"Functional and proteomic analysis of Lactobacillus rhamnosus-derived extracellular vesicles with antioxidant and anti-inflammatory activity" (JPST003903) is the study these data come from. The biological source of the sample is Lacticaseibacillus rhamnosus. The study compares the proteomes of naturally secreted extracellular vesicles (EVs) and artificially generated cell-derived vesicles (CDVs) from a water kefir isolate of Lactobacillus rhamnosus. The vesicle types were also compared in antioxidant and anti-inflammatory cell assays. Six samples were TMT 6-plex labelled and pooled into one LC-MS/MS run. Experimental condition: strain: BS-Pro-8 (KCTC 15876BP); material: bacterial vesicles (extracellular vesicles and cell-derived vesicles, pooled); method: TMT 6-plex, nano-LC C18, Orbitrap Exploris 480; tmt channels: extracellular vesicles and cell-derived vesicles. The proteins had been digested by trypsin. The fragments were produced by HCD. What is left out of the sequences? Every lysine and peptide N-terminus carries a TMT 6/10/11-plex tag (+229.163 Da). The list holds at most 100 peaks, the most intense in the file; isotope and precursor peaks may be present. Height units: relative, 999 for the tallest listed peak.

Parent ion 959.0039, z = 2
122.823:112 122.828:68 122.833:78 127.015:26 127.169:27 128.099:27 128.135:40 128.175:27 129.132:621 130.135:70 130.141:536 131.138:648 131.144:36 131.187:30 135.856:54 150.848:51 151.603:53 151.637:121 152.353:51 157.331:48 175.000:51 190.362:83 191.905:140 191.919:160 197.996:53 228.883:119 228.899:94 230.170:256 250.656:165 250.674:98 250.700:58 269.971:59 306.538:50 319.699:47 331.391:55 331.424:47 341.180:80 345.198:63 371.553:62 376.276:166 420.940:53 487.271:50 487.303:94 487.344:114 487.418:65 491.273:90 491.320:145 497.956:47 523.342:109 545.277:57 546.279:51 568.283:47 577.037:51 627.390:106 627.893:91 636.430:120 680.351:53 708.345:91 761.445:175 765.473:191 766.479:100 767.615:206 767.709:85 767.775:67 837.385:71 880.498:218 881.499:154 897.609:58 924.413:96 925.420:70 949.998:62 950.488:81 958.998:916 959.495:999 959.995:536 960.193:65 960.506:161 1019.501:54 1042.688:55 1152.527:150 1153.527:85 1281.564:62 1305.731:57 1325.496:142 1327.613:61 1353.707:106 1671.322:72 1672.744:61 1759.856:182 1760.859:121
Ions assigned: 376.276 (y1+ +K); 523.342 (y2+ +F); 636.430 (y3+ +L); 765.473 (y4+ +E); 880.498 (y5+ +N[Deamidated]); 345.198 (b1+ +D); 545.277 (b3+ +AE); 708.345 (b4+ +Y); 837.385 (b5+ +E); 924.413 (b6+ +S); 1152.527 (b8+ +IN[Deamidated]); 1281.564 (b9+ +E); 680.351 (a4+); 949.998 (parent-H2O++); 950.488 (parent-NH3++); 958.998 (parent++); 230.170 (tag ion); 128.135 (tag reporter); 129.132 (tag reporter); 130.135 (tag reporter); 130.141 (tag reporter); 131.138 (tag reporter); 131.144 (tag reporter); 766.479 (y4+ M+1); 881.499 (y5+ M+1); 925.420 (b6+ M+1); 959.495 (parent++ M+1); 959.995 (parent++ M+2); 1153.527 (b8+ M+1)
Proposed peptide: DAEYESIN[Deamidated]ELFK (99%)
Error: +5.8 ppm
Share of listed intensity explained: 57%
Backbone bonds with an ion: 10 of 11
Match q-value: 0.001
Stretches of unproven order: A2-E3